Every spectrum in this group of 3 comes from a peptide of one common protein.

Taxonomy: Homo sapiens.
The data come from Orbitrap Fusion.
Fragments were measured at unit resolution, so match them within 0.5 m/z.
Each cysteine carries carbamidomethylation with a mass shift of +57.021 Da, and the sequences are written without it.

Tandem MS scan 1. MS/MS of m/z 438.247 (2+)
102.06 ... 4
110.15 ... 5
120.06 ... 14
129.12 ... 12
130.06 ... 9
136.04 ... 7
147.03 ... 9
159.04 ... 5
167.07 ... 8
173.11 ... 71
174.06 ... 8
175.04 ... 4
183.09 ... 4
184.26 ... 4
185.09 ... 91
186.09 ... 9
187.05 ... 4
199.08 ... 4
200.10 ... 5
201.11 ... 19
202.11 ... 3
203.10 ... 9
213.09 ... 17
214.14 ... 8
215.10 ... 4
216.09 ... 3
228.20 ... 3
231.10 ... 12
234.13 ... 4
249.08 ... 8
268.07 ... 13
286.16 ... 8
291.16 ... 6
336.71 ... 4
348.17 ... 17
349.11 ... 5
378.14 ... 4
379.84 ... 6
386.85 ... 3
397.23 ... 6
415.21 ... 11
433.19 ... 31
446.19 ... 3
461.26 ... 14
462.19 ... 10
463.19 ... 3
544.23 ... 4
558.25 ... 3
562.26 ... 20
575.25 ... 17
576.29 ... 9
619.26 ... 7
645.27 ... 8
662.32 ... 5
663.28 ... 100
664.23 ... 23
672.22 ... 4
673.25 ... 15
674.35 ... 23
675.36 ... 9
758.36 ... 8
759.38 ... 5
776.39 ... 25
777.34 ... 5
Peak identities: 433.19 is y3 | 562.26 is y4 | 663.28 is y5 | 776.39 is y6 | 213.09 is b2 | 167.07 is y1-H2O | 268.07 is y2-H2O | 544.23 is y4-H2O | 645.27 is y5-H2O | 758.36 is y6-H2O | 673.25 is b6-H2O | 185.09 is y1 or a2 | 415.21 is y3-H2O or a4 | 120.06 is Imm-F | 664.23 is y5 isotope | 777.34 is y6 isotope
Sequences that fit:
  VLTEFTR[Label:13C(6)15N(4)] 99%

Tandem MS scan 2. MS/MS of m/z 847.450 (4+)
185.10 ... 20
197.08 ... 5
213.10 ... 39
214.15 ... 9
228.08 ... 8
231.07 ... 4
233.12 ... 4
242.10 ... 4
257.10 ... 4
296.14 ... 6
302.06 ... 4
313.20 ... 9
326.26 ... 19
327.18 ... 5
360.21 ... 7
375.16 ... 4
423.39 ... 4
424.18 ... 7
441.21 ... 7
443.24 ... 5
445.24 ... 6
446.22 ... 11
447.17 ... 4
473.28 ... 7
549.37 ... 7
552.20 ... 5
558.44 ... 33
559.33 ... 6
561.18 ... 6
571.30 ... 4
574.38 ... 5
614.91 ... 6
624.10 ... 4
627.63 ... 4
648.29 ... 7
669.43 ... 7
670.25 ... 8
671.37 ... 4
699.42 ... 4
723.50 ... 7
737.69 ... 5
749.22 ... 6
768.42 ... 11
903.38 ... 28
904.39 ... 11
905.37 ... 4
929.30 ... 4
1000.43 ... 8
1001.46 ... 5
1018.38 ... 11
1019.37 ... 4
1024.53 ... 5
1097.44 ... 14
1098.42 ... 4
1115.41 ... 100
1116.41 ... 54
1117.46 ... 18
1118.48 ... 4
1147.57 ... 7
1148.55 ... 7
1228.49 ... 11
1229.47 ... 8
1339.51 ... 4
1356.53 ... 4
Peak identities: 302.06 is y2 | 446.22 is y4 | 561.18 is y5 | 648.29 is y6 | 749.22 is y7 | 375.16 is y7 2+ | 903.38 is y9 | 1018.38 is y10 | 1115.41 is y11 | 558.44 is y11 2+ | 1228.49 is y12 | 614.91 is y12 2+ | 1356.53 is y13 | 213.10 is b2 | 326.26 is b3 | 473.28 is b4 | 669.43 is b6 | 768.42 is b7 | 1024.53 is b9 | 1000.43 is y10-H2O | 1097.44 is y11-H2O | 185.10 is a2 | 445.24 is a4 | 447.17 is y4 isotope | 904.39 is y9 isotope | 1019.37 is y10 isotope | 1116.41 is y11 isotope | 1229.47 is y12 isotope
Sequences that fit:
  VLIFPVVQQFTEAFVQALQIPDGPTSDSGFK[Label:13C(6)15N(2)] 99%

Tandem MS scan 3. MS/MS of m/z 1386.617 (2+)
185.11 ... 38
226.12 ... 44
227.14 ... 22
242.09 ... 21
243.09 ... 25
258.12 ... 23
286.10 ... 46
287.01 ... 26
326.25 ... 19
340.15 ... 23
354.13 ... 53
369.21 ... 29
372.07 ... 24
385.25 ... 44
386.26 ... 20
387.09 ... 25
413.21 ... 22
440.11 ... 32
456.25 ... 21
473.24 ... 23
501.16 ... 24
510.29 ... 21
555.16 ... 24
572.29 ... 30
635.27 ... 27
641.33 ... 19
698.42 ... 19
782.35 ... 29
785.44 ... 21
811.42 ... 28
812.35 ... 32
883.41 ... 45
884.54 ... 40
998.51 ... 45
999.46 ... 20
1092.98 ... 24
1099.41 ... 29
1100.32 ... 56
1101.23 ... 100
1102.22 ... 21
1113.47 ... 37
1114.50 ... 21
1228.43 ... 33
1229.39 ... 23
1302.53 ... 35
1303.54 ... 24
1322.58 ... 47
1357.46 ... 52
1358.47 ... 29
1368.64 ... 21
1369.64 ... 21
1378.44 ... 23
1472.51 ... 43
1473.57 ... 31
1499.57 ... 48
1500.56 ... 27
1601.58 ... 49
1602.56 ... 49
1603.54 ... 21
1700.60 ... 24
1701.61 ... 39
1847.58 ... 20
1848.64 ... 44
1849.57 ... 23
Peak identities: 185.11 is y1 | 385.25 is y3 | 635.27 is y5 | 782.35 is y6 | 883.41 is y7 | 998.51 is y8 | 1113.47 is y9 | 1228.43 is y10 | 1357.46 is y11 | 1472.51 is y12 | 1601.58 is y13 | 1700.60 is y14 | 1101.23 is y18 2+ | 286.10 is b2 | 387.09 is b3 | 572.29 is b5 | 369.21 is b3-H2O | 440.11 is b4-H2O | 555.16 is b5-NH3 | 258.12 is a2 | 641.33 is a6 | 999.46 is y8 isotope | 1114.50 is y9 isotope | 1229.39 is y10 isotope | 1358.47 is y11 isotope | 1473.57 is y12 isotope | 1602.56 is y13 isotope
Sequences that fit:
  VWTANPQQFVEDEDDDTFSYTVR[Label:13C(6)15N(4)] 99%

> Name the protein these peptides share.
Importin-9 (IPO9, Q96P70).

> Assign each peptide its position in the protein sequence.
VLTEFTR (169-175), VLIFPVVQQFTEAFVQALQIPDGPTSDSGFK (235-265), VWTANPQQFVEDEDDDTFSYTVR (377-399).

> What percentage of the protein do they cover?
They cover 6% of the protein, 61 of its 1041 residues.